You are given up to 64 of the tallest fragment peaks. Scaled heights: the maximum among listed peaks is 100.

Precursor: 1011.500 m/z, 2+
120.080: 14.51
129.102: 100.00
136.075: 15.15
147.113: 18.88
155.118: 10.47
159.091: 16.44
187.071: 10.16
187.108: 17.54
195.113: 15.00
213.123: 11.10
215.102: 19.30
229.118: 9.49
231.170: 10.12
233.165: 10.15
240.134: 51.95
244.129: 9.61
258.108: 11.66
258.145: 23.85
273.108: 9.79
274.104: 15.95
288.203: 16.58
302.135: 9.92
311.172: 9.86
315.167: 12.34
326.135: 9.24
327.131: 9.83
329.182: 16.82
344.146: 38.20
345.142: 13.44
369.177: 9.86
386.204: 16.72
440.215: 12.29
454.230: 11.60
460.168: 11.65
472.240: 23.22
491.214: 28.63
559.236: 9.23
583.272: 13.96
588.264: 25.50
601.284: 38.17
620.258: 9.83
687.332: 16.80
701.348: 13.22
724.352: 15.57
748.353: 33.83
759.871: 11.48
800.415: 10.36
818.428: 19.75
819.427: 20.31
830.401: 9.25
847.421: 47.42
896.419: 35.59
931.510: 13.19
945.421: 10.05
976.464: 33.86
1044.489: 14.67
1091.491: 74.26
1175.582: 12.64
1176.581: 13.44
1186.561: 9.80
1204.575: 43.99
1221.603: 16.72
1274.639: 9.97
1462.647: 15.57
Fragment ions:
231.170 → y2
818.428 → y8
931.510 → y9
1175.582 → y11
1274.639 → y12
258.145 → b2
329.182 → b3
472.240 → b4
601.284 → b5
748.353 → b6
847.421 → b7
976.464 → b8
1091.491 → b9
1204.575 → b10
724.352 → b12^2
759.871 → b13^2
896.419 → b16^2
800.415 → y8-H2O
240.134 → b2-H2O
311.172 → b3-H2O
454.230 → b4-H2O
583.272 → b5-H2O
830.401 → b7-NH3
1186.561 → b10-H2O
819.427 → a7
1176.581 → a10
187.071 → int. DA
187.108 → int. AE(+14.02)-CO
215.102 → int. AE(+14.02)
229.118 → int. VE
244.129 → int. KD
258.108 → int. DAA
273.108 → int. E(+14.02)E
274.104 → int. ASD
302.135 → int. SDV
315.167 → int. KDA
326.135 → int. EAE(+14.02)-H2O
344.146 → int. EAE(+14.02)
345.142 → int. DAAS
386.204 → int. KDAA
491.214 → int. AE(+14.02)EF
120.080 → F immonium
Candidate: KEAE(+14.02)EFVEDIKDAASDVL (probable, 85%); alternatively none of these (unlikely, 15%)
Modified residues: methylation on E4
Chemical formula: C88H140N20O34
Theoretical neutral mass: 2020.9841 Da
Matched intensity: 69%
Bond coverage: 12 of 17
Protein match: YtxH domain-containing protein (CLI71_02475, A0A0H5B1C9)
Organism: Prevotella intermedia
Measured neutral mass: 2020.985 Da
Stretches of unproven order: K1-E2, K11-D12, A14-D16, V17-L18

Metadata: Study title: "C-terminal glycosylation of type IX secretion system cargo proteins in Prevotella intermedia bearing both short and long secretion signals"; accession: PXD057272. This one is from Prevotella intermedia ATCC 25611 = DSM 20706. Conditions of this sample: strain: ATCC 25611; medium: brain-heart infusion and tryptic soy broth with hemin, vitamin K and cysteine; time: 24 h growth. Protease: trypsin. Mass spectrometer used: Orbitrap Fusion Lumos.